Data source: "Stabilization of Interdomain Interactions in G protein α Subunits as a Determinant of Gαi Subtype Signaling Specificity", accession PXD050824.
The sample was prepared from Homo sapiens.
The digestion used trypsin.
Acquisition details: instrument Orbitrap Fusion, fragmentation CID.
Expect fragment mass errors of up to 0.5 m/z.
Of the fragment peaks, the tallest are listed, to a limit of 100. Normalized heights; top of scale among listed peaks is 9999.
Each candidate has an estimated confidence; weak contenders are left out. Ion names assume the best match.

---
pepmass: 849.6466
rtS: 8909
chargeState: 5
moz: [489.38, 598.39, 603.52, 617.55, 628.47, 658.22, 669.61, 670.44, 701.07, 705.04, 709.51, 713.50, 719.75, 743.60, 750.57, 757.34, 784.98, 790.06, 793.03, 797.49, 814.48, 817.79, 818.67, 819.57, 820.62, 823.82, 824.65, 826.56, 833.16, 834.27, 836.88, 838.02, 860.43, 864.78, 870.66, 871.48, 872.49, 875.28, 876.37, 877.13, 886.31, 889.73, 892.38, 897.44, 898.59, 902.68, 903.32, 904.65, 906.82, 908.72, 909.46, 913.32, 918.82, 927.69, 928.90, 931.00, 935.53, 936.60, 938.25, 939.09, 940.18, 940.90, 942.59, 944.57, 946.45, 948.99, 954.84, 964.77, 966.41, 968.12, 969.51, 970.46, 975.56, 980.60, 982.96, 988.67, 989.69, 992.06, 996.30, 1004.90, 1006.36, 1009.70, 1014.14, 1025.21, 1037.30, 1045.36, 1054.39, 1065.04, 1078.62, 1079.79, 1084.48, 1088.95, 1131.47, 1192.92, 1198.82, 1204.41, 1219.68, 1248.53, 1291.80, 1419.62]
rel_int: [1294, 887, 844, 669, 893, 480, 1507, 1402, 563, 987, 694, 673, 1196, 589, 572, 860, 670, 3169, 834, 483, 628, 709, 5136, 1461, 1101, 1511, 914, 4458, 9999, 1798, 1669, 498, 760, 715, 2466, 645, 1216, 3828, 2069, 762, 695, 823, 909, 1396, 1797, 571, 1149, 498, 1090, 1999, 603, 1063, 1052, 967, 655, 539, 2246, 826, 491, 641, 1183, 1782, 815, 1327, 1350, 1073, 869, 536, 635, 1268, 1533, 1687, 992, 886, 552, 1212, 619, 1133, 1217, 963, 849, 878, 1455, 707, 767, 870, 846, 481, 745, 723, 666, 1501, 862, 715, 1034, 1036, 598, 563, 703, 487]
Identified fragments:
| m/z | ion |
|---|---|
| 875.28 | y14++ |
| 790.06 | y12++ |
| 898.59 | b4-H2O |
| 489.38 | y2 |
| 988.67 | y16++ |
| 975.56 | y6 |
| 705.04 | y10++ |
| 1045.36 | y17++ |
| 1078.62 | b15++ |
| 709.51 | b9++ |
| 797.49 | b3-H2O |
Proposed peptides:
1) [TMT6plex]-K[TMT6plex]LDTNSDGQLDFSEFLNLIGGLAMAC[Carbamidomethyl]HDSFLK[TMT6plex], probability 0.99
Modifications: a TMT 6/10/11-plex tag on the N-terminus, a TMT 6/10/11-plex tag on K1, carbamidomethylation on C26 and a TMT 6/10/11-plex tag on K32
Calculated monoisotopic mass: 4243.1902 Da
Error: +1.5 ppm
Taxon: Homo sapiens
Precursor neutral mass: 4243.197 Da
Stretches of unproven order: K1-Q9, L10-F15, N17-L18, I19-G20, G21-L22, A23-C26, H27-F30, L31-K32